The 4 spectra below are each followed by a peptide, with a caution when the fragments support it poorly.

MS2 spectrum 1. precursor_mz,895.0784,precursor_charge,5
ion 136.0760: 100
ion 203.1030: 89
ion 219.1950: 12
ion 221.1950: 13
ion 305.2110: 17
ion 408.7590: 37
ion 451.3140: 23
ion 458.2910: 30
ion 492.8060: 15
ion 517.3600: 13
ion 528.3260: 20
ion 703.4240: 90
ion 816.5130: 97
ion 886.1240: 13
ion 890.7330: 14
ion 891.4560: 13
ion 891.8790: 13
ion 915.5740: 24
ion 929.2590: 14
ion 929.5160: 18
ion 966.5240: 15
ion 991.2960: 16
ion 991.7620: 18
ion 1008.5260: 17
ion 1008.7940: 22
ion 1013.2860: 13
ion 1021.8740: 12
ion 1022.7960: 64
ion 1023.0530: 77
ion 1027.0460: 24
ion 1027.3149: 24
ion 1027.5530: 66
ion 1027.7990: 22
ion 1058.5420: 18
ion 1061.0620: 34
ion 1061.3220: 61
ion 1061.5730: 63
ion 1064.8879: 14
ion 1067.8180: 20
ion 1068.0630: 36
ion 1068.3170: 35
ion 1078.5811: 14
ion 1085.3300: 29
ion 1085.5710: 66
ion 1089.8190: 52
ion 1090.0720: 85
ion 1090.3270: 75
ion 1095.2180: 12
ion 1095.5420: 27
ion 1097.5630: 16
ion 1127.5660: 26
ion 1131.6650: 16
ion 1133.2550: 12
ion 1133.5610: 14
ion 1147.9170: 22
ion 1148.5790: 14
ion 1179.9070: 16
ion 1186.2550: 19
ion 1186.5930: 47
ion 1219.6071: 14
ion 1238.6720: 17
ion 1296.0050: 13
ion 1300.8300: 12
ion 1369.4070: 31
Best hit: (+304.21)-VLADIVSAGYVLTEDAEK(+304.21)K(+304.21)M(+15.99)HEIAEAFTSGYSP at M+1, 55%; (+304.21)-VLADIVSAGYVLTEDAEK(+304.21)K(+304.21)MH(+15.99)EIAEAFTSGYSP at M+1, 5%
These differ only in where the modification sits.
Fragment assignments, assuming the first:
ion 136.0760: 100 [imm Y]
ion 203.1030: 89 [y2]
ion 219.1950: 12 [?]
ion 221.1950: 13 [?]
ion 305.2110: 17 [tag ion]
ion 408.7590: 37 [?]
ion 451.3140: 23 [?]
ion 458.2910: 30 [?]
ion 492.8060: 15 [?]
ion 517.3600: 13 [b2]
ion 528.3260: 20 [?]
ion 703.4240: 90 [b4]
ion 816.5130: 97 [b5]
ion 886.1240: 13 [?]
ion 890.7330: 14 [?]
ion 891.4560: 13 [precursor-NH3^5]
ion 891.8790: 13 [?]
ion 915.5740: 24 [b6]
ion 929.2590: 14 [?]
ion 929.5160: 18 [?]
ion 966.5240: 15 [?]
ion 991.2960: 16 [?]
ion 991.7620: 18 [?]
ion 1008.5260: 17 [?]
ion 1008.7940: 22 [?]
ion 1013.2860: 13 [?]
ion 1021.8740: 12 [?]
ion 1022.7960: 64 [?]
ion 1023.0530: 77 [?]
ion 1027.0460: 24 [?]
ion 1027.3149: 24 [?]
ion 1027.5530: 66 [?]
ion 1027.7990: 22 [?]
ion 1058.5420: 18 [?]
ion 1061.0620: 34 [?]
ion 1061.3220: 61 [?]
ion 1061.5730: 63 [?]
ion 1064.8879: 14 [?]
ion 1067.8180: 20 [?]
ion 1068.0630: 36 [?]
ion 1068.3170: 35 [?]
ion 1078.5811: 14 [?]
ion 1085.3300: 29 [?]
ion 1085.5710: 66 [?]
ion 1089.8190: 52 [?]
ion 1090.0720: 85 [?]
ion 1090.3270: 75 [?]
ion 1095.2180: 12 [?]
ion 1095.5420: 27 [?]
ion 1097.5630: 16 [?]
ion 1127.5660: 26 [?]
ion 1131.6650: 16 [?]
ion 1133.2550: 12 [y25+++]
ion 1133.5610: 14 [?]
ion 1147.9170: 22 [?]
ion 1148.5790: 14 [?]
ion 1179.9070: 16 [?]
ion 1186.2550: 19 [?]
ion 1186.5930: 47 [?]
ion 1219.6071: 14 [?]
ion 1238.6720: 17 [?]
ion 1296.0050: 13 [?]
ion 1300.8300: 12 [?]
ion 1369.4070: 31 [?]

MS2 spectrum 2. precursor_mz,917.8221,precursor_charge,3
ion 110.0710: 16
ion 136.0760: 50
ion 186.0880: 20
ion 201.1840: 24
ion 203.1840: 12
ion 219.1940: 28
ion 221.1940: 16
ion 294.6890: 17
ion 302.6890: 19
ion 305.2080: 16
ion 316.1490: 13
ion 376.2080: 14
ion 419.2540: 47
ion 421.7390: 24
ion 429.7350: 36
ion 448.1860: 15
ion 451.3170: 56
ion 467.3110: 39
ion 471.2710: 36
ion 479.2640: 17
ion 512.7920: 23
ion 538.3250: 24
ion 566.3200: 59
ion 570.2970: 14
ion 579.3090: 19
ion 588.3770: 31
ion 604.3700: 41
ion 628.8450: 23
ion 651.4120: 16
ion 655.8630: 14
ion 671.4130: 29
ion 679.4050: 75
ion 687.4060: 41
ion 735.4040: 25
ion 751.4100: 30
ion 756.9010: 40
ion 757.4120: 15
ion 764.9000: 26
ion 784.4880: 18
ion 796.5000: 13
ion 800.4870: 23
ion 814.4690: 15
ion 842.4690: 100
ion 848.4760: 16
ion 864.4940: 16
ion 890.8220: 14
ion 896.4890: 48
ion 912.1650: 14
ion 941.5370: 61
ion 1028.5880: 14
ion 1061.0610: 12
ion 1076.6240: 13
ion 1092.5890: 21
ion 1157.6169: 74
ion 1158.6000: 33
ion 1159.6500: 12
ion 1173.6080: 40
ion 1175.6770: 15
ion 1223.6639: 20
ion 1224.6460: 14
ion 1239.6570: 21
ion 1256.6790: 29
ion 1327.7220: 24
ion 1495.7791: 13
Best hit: (+304.21)-NFLYVTDVANAFDIIM(+15.99)H(+15.99)K(+304.21), 90%
Fragment assignments:
ion 110.0710: 16 [imm H]
ion 136.0760: 50 [imm Y]
ion 186.0880: 20 [internal AN]
ion 201.1840: 24 [?]
ion 203.1840: 12 [?]
ion 219.1940: 28 [?]
ion 221.1940: 16 [?]
ion 294.6890: 17 [?]
ion 302.6890: 19 [y2++]
ion 305.2080: 16 [?]
ion 316.1490: 13 [internal VTD]
ion 376.2080: 14 [y3++]
ion 419.2540: 47 [b1]
ion 421.7390: 24 [?]
ion 429.7350: 36 [?]
ion 448.1860: 15 [?]
ion 451.3170: 56 [y1]
ion 467.3110: 39 [?]
ion 471.2710: 36 [?]
ion 479.2640: 17 [?]
ion 512.7920: 23 [?]
ion 538.3250: 24 [a2]
ion 566.3200: 59 [b2]
ion 570.2970: 14 [?]
ion 579.3090: 19 [?]
ion 588.3770: 31 [?]
ion 604.3700: 41 [y2]
ion 628.8450: 23 [?]
ion 651.4120: 16 [a3]
ion 655.8630: 14 [y8++]
ion 671.4130: 29 [?]
ion 679.4050: 75 [b3]
ion 687.4060: 41 [y3-CH4SO]
ion 735.4040: 25 [?]
ion 751.4100: 30 [y3]
ion 756.9010: 40 [?]
ion 757.4120: 15 [?]
ion 764.9000: 26 [?]
ion 784.4880: 18 [?]
ion 796.5000: 13 [?]
ion 800.4870: 23 [y4-CH4SO]
ion 814.4690: 15 [a4]
ion 842.4690: 100 [b4]
ion 848.4760: 16 [?]
ion 864.4940: 16 [y4]
ion 890.8220: 14 [?]
ion 896.4890: 48 [precursor-CH4SO+++]
ion 912.1650: 14 [precursor-NH3+++]
ion 941.5370: 61 [b5]
ion 1028.5880: 14 [?]
ion 1061.0610: 12 [?]
ion 1076.6240: 13 [?]
ion 1092.5890: 21 [y6]
ion 1157.6169: 74 [b7]
ion 1158.6000: 33 [y17-NH3++]
ion 1159.6500: 12 [?]
ion 1173.6080: 40 [?]
ion 1175.6770: 15 [y7-CH4SO]
ion 1223.6639: 20 [?]
ion 1224.6460: 14 [?]
ion 1239.6570: 21 [y7]
ion 1256.6790: 29 [b8]
ion 1327.7220: 24 [b9]
ion 1495.7791: 13 [y10]

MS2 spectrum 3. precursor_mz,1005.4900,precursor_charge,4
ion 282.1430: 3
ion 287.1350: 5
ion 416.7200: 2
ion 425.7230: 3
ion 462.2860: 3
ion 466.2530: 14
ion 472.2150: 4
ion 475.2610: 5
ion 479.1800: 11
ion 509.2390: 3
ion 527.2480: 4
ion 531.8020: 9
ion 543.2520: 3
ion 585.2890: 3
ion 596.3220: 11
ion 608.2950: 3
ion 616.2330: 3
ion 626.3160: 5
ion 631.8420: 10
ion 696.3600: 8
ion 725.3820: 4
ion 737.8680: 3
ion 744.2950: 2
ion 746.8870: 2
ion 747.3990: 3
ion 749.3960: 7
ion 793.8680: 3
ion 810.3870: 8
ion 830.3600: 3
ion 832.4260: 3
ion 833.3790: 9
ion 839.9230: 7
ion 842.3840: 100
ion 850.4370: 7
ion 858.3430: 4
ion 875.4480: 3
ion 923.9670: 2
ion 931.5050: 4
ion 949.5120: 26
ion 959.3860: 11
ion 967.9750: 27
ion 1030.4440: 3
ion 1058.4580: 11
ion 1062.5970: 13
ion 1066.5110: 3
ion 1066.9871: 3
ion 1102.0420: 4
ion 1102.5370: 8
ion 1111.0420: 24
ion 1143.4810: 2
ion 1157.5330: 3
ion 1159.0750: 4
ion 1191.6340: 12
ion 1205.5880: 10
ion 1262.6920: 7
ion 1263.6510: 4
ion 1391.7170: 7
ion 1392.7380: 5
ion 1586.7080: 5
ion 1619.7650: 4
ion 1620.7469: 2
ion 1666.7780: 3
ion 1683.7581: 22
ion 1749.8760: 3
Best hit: (+304.21)-SEEVTVLEAETDAANASQAIPPSSGTVVTNQHPSEM(+15.99) at M+2, 95%
Fragment assignments:
ion 282.1430: 3 [internal PPS]
ion 287.1350: 5 [internal ASQ]
ion 416.7200: 2 [?]
ion 425.7230: 3 [?]
ion 462.2860: 3 [?]
ion 466.2530: 14 [?]
ion 472.2150: 4 [?]
ion 475.2610: 5 [?]
ion 479.1800: 11 [y4]
ion 509.2390: 3 [?]
ion 527.2480: 4 [internal PPSSGT]
ion 531.8020: 9 [?]
ion 543.2520: 3 [?]
ion 585.2890: 3 [?]
ion 596.3220: 11 [?]
ion 608.2950: 3 [?]
ion 616.2330: 3 [y5]
ion 626.3160: 5 [?]
ion 631.8420: 10 [?]
ion 696.3600: 8 [?]
ion 725.3820: 4 [?]
ion 737.8680: 3 [?]
ion 744.2950: 2 [y6]
ion 746.8870: 2 [?]
ion 747.3990: 3 [?]
ion 749.3960: 7 [b4]
ion 793.8680: 3 [y15++]
ion 810.3870: 8 [y16-CH4SO++]
ion 830.3600: 3 [?]
ion 832.4260: 3 [b5-H2O]
ion 833.3790: 9 [y16-H2O++]
ion 839.9230: 7 [?]
ion 842.3840: 100 [y16++]
ion 850.4370: 7 [b5]
ion 858.3430: 4 [y7]
ion 875.4480: 3 [?]
ion 923.9670: 2 [?]
ion 931.5050: 4 [b6-H2O]
ion 949.5120: 26 [b6]
ion 959.3860: 11 [y8]
ion 967.9750: 27 [?]
ion 1030.4440: 3 [?]
ion 1058.4580: 11 [y9]
ion 1062.5970: 13 [b7]
ion 1066.5110: 3 [?]
ion 1066.9871: 3 [?]
ion 1102.0420: 4 [?]
ion 1102.5370: 8 [?]
ion 1111.0420: 24 [?]
ion 1143.4810: 2 [?]
ion 1157.5330: 3 [y10]
ion 1159.0750: 4 [?]
ion 1191.6340: 12 [b8]
ion 1205.5880: 10 [?]
ion 1262.6920: 7 [b9]
ion 1263.6510: 4 [?]
ion 1391.7170: 7 [b10]
ion 1392.7380: 5 [?]
ion 1586.7080: 5 [y15]
ion 1619.7650: 4 [y16-CH4SO]
ion 1620.7469: 2 [?]
ion 1666.7780: 3 [?]
ion 1683.7581: 22 [y16]
ion 1749.8760: 3 [b14]

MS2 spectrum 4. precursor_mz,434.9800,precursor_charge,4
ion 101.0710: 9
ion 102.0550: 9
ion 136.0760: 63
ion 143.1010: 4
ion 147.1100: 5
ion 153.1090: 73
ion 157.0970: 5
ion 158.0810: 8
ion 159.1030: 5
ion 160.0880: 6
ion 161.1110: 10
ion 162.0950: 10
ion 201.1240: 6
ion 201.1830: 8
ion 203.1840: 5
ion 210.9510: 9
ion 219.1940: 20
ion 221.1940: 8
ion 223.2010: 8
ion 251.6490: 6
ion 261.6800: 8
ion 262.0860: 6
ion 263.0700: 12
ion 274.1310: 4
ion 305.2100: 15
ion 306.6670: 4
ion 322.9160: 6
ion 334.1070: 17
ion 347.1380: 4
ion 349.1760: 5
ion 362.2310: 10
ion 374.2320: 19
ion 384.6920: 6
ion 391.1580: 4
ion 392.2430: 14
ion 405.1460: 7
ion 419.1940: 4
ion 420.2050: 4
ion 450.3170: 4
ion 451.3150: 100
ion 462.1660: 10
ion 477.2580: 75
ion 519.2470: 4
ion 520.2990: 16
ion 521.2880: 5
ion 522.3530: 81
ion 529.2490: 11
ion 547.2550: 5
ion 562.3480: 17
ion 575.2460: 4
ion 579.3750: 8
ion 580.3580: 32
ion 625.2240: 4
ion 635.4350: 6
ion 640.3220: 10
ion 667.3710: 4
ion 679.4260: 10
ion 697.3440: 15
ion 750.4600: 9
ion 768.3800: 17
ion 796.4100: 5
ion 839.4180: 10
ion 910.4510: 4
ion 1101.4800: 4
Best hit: (+304.21)-GDYGAAM(+15.99)DIAK(+304.21) at M+1, 99%
Fragment assignments:
ion 101.0710: 9 [?]
ion 102.0550: 9 [?]
ion 136.0760: 63 [imm Y]
ion 143.1010: 4 [?]
ion 147.1100: 5 [?]
ion 153.1090: 73 [?]
ion 157.0970: 5 [?]
ion 158.0810: 8 [?]
ion 159.1030: 5 [?]
ion 160.0880: 6 [?]
ion 161.1110: 10 [?]
ion 162.0950: 10 [?]
ion 201.1240: 6 [?]
ion 201.1830: 8 [?]
ion 203.1840: 5 [?]
ion 210.9510: 9 [?]
ion 219.1940: 20 [?]
ion 221.1940: 8 [?]
ion 223.2010: 8 [?]
ion 251.6490: 6 [?]
ion 261.6800: 8 [y2++]
ion 262.0860: 6 [?]
ion 263.0700: 12 [internal M(+15.99)D]
ion 274.1310: 4 [?]
ion 305.2100: 15 [tag ion]
ion 306.6670: 4 [?]
ion 322.9160: 6 [?]
ion 334.1070: 17 [internal AM(+15.99)D]
ion 347.1380: 4 [internal GAAM(+15.99)]
ion 349.1760: 5 [?]
ion 362.2310: 10 [b1]
ion 374.2320: 19 [?]
ion 384.6920: 6 [?]
ion 391.1580: 4 [?]
ion 392.2430: 14 [?]
ion 405.1460: 7 [?]
ion 419.1940: 4 [?]
ion 420.2050: 4 [?]
ion 450.3170: 4 [?]
ion 451.3150: 100 [y1]
ion 462.1660: 10 [?]
ion 477.2580: 75 [b2]
ion 519.2470: 4 [?]
ion 520.2990: 16 [?]
ion 521.2880: 5 [?]
ion 522.3530: 81 [y2]
ion 529.2490: 11 [?]
ion 547.2550: 5 [?]
ion 562.3480: 17 [?]
ion 575.2460: 4 [?]
ion 579.3750: 8 [?]
ion 580.3580: 32 [?]
ion 625.2240: 4 [?]
ion 635.4350: 6 [y3]
ion 640.3220: 10 [b3]
ion 667.3710: 4 [?]
ion 679.4260: 10 [?]
ion 697.3440: 15 [b4]
ion 750.4600: 9 [y4]
ion 768.3800: 17 [b5]
ion 796.4100: 5 [?]
ion 839.4180: 10 [b6]
ion 910.4510: 4 [?]
ion 1101.4800: 4 [b8]

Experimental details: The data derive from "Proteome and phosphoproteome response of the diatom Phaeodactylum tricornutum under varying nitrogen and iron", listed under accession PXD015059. Species of origin: Phaeodactylum tricornutum. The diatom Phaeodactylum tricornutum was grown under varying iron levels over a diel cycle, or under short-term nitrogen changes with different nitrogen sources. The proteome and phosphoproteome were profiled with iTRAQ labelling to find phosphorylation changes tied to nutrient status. Enzymatic digestion was performed using trypsin. Analysis was carried out on LTQ Orbitrap Velos.